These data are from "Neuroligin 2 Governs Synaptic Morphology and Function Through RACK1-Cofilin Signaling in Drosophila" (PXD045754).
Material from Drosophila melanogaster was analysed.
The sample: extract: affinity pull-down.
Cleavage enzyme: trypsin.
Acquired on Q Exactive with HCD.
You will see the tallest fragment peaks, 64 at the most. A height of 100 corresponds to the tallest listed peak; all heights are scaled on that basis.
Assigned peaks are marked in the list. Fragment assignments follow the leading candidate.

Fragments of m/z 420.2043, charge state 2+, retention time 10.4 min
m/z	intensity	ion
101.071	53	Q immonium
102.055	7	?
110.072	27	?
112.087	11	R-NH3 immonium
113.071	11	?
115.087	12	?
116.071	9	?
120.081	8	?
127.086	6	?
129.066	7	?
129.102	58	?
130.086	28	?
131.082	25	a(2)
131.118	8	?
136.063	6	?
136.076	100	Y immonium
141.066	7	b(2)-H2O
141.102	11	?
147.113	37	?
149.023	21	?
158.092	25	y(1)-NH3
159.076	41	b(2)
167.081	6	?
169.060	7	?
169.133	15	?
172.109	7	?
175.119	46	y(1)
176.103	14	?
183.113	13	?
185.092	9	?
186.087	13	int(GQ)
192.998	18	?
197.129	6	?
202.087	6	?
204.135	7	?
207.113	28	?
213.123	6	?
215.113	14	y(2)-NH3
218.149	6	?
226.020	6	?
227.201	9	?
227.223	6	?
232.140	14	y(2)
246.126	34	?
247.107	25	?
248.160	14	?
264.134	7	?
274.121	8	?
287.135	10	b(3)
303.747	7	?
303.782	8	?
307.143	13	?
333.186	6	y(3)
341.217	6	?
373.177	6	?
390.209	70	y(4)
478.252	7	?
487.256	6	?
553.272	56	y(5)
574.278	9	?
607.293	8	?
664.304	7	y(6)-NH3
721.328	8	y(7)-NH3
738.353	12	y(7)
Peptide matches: {"TGQYGTGR": 0.99}
Backbone bonds with an ion: 7 of 7; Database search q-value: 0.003; Observed mass: 838.394 Da; Termini: one end was not made by the enzyme; Stretches of unproven order: none